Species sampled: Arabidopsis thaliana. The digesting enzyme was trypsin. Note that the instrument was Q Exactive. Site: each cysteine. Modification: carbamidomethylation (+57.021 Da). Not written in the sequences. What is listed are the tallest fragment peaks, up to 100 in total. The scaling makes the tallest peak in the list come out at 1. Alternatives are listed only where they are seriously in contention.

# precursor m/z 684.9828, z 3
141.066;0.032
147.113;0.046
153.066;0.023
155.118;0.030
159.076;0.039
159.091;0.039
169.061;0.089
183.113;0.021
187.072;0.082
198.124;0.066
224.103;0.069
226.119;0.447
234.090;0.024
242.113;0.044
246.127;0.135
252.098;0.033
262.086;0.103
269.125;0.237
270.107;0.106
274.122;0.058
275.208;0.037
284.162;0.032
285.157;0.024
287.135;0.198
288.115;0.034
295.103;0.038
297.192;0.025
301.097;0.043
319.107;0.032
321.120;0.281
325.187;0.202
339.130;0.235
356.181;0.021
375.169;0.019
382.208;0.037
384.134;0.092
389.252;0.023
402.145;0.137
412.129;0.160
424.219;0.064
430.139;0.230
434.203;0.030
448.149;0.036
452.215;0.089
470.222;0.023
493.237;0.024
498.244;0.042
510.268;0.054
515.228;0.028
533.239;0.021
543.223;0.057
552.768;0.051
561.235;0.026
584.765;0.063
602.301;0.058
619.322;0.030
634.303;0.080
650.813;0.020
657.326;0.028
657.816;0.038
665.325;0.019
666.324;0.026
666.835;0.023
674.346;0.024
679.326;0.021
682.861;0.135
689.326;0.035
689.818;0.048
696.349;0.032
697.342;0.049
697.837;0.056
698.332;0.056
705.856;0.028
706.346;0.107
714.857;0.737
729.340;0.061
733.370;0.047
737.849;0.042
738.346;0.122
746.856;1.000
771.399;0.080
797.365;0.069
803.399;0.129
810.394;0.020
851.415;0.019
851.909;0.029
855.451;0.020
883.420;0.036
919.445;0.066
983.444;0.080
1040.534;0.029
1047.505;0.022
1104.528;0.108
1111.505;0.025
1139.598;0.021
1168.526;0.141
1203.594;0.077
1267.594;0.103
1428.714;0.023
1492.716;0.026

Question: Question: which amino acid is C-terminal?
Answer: Lysine (K).

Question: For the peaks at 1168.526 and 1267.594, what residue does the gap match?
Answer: The two peaks differ by 99.068; this matches valine (V), residue mass 99.068.

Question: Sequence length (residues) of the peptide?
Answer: It has 17 residues.

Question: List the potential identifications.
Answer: EGTCLPQVGQWNM[Oxidation]M[Oxidation]NKK
Estimated confidence: 99%

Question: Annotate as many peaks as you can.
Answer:
m/z 746.856: y12²⁺
m/z 714.857: y12-CH4SO²⁺
m/z 430.139: b4-H2O
m/z 325.187: internal PQV
m/z 1168.526: y9
m/z 803.399: y13²⁺
m/z 738.346: y12-NH3²⁺
m/z 1104.528: y9-CH4SO
m/z 270.107: b3-H2O
m/z 1267.594: y10
m/z 169.061: b2-H2O
m/z 187.072: b2
m/z 983.444: y7
m/z 634.303: y10²⁺
m/z 771.399: y13-CH4SO²⁺
m/z 1203.594: y10-CH4SO
m/z 797.365: y6
m/z 919.445: y7-CH4SO
m/z 584.765: y9²⁺
m/z 602.301: y10-CH4SO²⁺
m/z 543.223: b5-H2O
m/z 698.332: y11²⁺
m/z 510.268: internal PQVGQ
m/z 552.768: y9-CH4SO²⁺
m/z 689.818: y11-NH3²⁺
m/z 733.370: y6-CH4SO
m/z 147.113: y1
m/z 301.097: internal GTC-H2O
m/z 159.091: imm W
m/z 159.076: a2
m/z 275.208: y2
m/z 382.208: internal PQVG
m/z 883.420: y14²⁺
m/z 448.149: b4
m/z 319.107: internal GTC
m/z 696.349: internal PQVGQW
m/z 619.322: y5-CH4SO
m/z 851.909: y14-CH4SO²⁺ 13C
m/z 1492.716: y12
m/z 561.235: b5
m/z 1111.505: y8
m/z 285.157: internal QVG
m/z 1428.714: y12-CH4SO
m/z 389.252: y3
m/z 1047.505: y8-CH4SO
m/z 533.239: a5
m/z 851.415: y14-CH4SO²⁺
m/z 375.169: internal TCL

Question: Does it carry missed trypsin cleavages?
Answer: 1, on the C-terminal side of K16.

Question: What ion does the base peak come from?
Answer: m/z 746.856 is identified as y12²⁺, representing the last 12 residues (PQVGQWNMMNKK), charge 2+.